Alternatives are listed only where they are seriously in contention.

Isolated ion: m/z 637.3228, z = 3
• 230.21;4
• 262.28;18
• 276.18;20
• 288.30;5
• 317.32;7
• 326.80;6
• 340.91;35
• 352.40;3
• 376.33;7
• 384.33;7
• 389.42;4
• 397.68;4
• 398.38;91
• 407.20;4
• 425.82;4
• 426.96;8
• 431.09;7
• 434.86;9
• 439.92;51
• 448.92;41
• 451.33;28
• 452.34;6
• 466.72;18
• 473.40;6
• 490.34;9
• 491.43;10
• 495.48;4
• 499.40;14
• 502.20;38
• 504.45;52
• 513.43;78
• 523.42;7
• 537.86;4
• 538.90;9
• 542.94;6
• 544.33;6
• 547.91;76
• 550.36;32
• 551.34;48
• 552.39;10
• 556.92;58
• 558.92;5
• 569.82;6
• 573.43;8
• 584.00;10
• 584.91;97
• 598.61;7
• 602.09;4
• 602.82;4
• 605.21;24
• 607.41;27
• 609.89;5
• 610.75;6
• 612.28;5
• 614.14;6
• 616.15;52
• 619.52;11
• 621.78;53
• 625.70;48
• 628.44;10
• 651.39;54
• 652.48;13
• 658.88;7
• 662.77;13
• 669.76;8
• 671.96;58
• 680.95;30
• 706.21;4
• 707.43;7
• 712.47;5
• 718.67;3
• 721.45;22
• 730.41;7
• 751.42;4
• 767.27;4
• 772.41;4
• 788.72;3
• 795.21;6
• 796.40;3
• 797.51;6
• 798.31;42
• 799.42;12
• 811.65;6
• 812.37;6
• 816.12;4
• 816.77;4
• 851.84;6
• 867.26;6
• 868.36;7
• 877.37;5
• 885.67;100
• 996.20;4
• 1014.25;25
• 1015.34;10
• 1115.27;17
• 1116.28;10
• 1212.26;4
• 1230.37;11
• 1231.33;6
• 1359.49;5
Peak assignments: 398.38: b5++, 513.43: b7++, 547.91: b8-H2O++, 556.92: b8++, 651.39: y5, 616.15: y10++, 504.45: b7-H2O++, 551.34: b3, 798.31: y6, 448.92: b6++, 340.91: b4++, 550.36: y4, 680.95: b10++, 451.33: y3, 721.45: b11-H2O++, 652.48: y5 13C, 799.42: y6 13C, 552.39: b3 13C, 523.42: a3, 730.41: b11++, 317.32: b1, 452.34: y3 13C, 797.51: y13++, 288.30: y2
Top candidate: [TMT6plex]-SPHEDTESFTVYLR - 99%
PTMs: a TMT 6/10/11-plex tag on the N-terminus
Calculated monoisotopic mass: 1908.9420 Da
Share of listed intensity explained: 45%
Backbone bonds with an ion: 11 of 13
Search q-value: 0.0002
Protein match: Proton-coupled zinc antiporter SLC30A9, mitochondrial (SLC30A9, Q6PML9)
Protein positions: 157-170
Taxon: Homo sapiens
Residues whose order the peaks leave open: P2-H3, L13-R14

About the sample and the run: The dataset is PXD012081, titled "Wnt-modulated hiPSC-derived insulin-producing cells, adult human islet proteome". Taxon: Homo sapiens. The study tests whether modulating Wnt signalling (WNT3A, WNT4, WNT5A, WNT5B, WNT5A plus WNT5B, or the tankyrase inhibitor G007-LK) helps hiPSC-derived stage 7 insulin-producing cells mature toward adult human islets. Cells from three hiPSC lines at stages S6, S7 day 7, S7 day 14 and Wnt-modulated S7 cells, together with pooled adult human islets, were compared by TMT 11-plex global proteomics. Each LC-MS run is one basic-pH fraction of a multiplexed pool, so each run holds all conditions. Recorded for this sample: run type: fraction series; material: hiPSC-derived pancreatic endocrine cells and adult pancreatic islets (mixed in TMT pool); extract: basic pH reversed-phase peptide fraction. Digest: trypsin. The instrument in this experiment was Orbitrap Fusion; ions were fragmented by CID. MS2 resolution: low (0.5 m/z tolerance).